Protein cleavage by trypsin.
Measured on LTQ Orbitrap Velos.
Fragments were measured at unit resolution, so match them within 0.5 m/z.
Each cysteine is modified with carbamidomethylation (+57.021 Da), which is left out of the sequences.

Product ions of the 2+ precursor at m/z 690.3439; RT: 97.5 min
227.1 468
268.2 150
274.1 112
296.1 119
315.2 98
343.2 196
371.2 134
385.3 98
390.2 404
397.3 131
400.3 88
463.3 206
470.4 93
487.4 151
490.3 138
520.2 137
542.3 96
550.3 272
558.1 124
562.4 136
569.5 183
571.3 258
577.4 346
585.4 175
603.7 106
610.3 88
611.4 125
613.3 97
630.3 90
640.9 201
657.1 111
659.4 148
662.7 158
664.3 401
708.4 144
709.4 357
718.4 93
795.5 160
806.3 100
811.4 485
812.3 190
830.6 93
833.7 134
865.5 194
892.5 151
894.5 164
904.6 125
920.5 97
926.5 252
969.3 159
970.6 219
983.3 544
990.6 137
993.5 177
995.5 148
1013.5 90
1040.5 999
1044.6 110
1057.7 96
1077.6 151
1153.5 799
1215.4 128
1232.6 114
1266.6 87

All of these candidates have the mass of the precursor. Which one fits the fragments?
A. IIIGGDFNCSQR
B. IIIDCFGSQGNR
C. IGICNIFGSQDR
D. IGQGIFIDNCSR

A
Matching b and y ions: 18 for A, 7 for B, 4 for C and 1 for D.

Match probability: 99%
Explained peaks: 390.2 [y3 +SQR]; 550.3 [y4 +C]; 664.3 [y5 +N]; 811.4 [y6 +F]; 926.5 [y7 +D]; 983.3 [y8 +G]; 1040.5 [y9 +G]; 1153.5 [y10 +I]; 577.4 [y10++]; 1266.6 [y11 +I]; 227.1 [b2 +II]; 397.3 [b4 +IG]; 569.5 [b6 +GD]; 830.6 [b8 +FN]; 990.6 [b9 +C]; 1077.6 [b10 +S]; 812.3 [y6 isotope]